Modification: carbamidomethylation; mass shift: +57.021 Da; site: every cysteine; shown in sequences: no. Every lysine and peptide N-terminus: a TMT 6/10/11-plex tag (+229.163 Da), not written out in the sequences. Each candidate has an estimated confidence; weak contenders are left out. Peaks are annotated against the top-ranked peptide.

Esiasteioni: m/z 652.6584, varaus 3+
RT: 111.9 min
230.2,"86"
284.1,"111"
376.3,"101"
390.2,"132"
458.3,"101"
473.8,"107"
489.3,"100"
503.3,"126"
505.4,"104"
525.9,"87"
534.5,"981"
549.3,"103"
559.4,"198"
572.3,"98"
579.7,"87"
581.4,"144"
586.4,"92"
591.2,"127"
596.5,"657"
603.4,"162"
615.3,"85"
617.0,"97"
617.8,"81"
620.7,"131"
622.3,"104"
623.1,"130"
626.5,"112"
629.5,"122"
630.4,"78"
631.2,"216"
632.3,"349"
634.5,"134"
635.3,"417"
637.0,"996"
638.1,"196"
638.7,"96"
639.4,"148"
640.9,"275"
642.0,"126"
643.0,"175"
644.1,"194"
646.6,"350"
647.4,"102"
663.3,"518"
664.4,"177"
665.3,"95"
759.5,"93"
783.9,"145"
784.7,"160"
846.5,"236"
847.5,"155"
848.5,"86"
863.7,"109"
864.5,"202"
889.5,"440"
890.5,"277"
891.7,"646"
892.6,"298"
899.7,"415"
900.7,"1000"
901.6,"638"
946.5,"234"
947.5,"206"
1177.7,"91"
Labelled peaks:
m/z 489.3: y4
m/z 534.5: y10²⁺
m/z 783.9: y14²⁺
m/z 390.2: b1
m/z 503.3: b2
m/z 889.5: b5
m/z 946.5: b6
m/z 591.2: b8²⁺
m/z 891.7: b14²⁺
m/z 559.4: y5-NH3
m/z 635.3: a3
m/z 663.3: y6 or b3
m/z 890.5: b5 isotope
Interpretation: CLCPEGFSLSSTGRR, probability 99%
Modified residues: only the fixed ones | Formula: C78[13C]4H135N24[15N]O26S2 | Mass error: -1.1 ppm | Intensity explained: 30% | Bond coverage: 7 of 14 | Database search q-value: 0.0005 | Protein: Fibrillin-1 (Fbn1, Q61554) | Species: Mus musculus | Measured neutral mass: 1954.953 Da

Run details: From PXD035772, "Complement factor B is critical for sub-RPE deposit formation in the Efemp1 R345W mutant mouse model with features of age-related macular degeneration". The material is from Mus musculus. Protease used: trypsin. Setup: Orbitrap Fusion Lumos, CID. Low-resolution MS/MS; allow 0.5 m/z on fragment masses.